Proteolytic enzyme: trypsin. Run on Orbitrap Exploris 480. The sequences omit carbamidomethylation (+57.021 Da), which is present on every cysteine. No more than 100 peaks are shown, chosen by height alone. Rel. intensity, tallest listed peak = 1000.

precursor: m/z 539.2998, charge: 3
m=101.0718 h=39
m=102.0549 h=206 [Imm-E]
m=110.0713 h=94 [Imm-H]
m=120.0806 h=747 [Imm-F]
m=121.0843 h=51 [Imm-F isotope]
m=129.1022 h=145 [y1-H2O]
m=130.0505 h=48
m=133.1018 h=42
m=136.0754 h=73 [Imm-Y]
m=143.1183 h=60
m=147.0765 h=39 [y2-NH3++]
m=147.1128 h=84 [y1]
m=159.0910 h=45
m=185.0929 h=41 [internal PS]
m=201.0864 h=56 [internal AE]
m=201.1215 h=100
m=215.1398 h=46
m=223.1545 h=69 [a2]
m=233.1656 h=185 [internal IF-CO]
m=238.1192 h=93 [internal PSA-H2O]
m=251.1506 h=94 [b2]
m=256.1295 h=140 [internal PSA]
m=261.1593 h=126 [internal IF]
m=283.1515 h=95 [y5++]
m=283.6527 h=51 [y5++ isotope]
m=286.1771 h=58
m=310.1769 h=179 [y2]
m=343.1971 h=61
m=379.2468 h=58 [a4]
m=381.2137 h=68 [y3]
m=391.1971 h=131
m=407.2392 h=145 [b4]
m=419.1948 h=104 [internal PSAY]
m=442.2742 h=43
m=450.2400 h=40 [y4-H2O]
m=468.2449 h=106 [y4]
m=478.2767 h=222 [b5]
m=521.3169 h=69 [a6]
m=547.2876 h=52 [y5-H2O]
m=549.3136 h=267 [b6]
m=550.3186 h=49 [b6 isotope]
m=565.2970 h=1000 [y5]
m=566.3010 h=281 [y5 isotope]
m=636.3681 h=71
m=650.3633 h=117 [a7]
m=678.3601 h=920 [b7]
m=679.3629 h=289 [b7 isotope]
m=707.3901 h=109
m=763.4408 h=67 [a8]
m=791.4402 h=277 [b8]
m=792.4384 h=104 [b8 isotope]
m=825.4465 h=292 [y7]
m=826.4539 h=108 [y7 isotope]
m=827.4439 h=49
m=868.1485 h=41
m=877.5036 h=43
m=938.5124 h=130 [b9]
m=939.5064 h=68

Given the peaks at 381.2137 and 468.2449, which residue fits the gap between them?
Difference 87.0312, in line with serine (S) (residue mass 87.0320).

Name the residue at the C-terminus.
K, that is, lysine.

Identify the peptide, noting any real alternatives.
HLGVAAEIFIPSAYK
Match confidence: 0.99